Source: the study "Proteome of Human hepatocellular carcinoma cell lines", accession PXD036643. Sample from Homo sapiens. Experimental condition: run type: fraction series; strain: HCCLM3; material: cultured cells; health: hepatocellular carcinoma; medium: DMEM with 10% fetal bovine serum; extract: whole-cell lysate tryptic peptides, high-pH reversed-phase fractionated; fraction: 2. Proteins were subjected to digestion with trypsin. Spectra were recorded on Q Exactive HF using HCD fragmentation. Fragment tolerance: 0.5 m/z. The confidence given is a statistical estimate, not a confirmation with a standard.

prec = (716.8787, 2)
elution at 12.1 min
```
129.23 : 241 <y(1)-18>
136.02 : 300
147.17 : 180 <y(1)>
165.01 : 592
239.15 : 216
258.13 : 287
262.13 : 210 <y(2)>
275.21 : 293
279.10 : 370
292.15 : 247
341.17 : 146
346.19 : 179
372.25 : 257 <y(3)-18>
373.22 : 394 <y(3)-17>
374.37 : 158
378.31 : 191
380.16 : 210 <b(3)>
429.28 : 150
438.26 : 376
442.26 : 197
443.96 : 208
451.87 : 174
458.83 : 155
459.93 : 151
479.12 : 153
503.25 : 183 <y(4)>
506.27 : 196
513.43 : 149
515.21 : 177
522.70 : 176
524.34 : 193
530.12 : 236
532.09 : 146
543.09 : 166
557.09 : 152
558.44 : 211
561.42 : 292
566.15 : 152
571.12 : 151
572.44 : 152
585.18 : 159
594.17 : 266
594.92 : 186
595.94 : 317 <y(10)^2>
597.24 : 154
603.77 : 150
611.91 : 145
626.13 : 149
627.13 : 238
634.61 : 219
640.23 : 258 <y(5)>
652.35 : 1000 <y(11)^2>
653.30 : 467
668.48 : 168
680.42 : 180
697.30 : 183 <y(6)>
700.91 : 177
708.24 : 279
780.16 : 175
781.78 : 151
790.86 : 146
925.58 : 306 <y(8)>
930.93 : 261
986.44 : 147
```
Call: ELHKVEGHIQDK (0.99)
Formula: C62H101N19O20 | Mass error: -2.9 ppm | Backbone bonds with an ion: 9 of 11 | Protein: Oxysterol-binding protein-related protein 2 (OSBPL2, Q9H1P3) | Species: Homo sapiens | Stretches of unproven order: V5-E6, I9-Q10